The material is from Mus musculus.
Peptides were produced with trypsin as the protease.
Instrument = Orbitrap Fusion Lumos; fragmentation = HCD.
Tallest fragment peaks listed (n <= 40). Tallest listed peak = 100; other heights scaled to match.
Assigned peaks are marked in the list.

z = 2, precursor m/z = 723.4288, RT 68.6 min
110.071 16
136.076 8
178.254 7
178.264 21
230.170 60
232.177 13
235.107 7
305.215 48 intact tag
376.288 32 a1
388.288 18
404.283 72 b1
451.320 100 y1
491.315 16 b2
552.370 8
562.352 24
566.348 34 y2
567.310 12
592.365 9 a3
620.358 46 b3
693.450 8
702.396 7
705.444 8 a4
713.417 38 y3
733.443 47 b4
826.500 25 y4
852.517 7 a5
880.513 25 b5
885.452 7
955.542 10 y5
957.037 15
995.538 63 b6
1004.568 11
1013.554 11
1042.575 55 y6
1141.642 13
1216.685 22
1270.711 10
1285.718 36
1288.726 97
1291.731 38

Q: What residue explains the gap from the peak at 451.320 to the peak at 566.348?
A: For a gap of 115.028, the match is aspartate (D), with residue mass 115.027.

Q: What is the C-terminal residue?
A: That is lysine (K).

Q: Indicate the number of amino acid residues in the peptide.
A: It contains 7 residues.

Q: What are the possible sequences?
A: [+304.2071]-VSELFDK[+304.2071]
Estimated probability: 99%
Could also be: none close

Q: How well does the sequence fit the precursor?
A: Calculation gives m/z 723.4284, hence an error of +0.5 ppm.

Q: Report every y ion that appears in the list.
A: y1, y2, y3, y4, y5 and y6.

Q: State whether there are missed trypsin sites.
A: Zero.